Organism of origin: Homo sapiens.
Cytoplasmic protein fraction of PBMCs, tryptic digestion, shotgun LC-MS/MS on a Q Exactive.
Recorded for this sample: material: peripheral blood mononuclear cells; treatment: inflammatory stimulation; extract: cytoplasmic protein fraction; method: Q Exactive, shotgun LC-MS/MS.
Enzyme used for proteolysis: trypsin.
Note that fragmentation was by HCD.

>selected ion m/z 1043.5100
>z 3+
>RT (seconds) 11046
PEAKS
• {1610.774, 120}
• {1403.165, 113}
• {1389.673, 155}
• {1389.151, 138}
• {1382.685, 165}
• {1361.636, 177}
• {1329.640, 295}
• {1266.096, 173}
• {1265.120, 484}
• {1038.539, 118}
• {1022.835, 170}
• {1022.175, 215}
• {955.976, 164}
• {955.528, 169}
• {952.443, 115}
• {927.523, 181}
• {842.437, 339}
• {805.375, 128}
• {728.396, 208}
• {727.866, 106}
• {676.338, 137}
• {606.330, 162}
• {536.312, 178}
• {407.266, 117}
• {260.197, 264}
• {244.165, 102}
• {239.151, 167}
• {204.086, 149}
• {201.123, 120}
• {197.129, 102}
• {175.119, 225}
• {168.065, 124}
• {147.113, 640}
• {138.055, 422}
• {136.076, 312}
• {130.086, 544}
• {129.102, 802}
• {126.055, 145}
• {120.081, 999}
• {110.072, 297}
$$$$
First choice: VREITENLM(ox)ATGDLDQDGRISFDEFIK
Probability: 0.90
Modified residues: oxidation on M9
Formula: C134H214N36O48S
Calculated monoisotopic mass: 3127.5132 Da
Error: -1.6 ppm
Protein: Plastin-2 (LCP1, P13796)
Observed mass: 3127.508 Da
Order taken from the database: V1-E6, M9-D15, Q16-D17, G18-D23
What each peak is:
120.081  b2-NH3++
129.102  y1-H2O
130.086  y1-NH3
147.113  y1
201.123  internal-IS
239.151  b2-NH3
260.197  y2
407.266  y3
536.312  y4
606.330  y10++
727.866  y12++
728.396  b6
842.437  b7
927.523  a8
955.528  b8
1022.175  parent-CH4SO+++
1361.636  b24++
1382.685  b13-CH4SO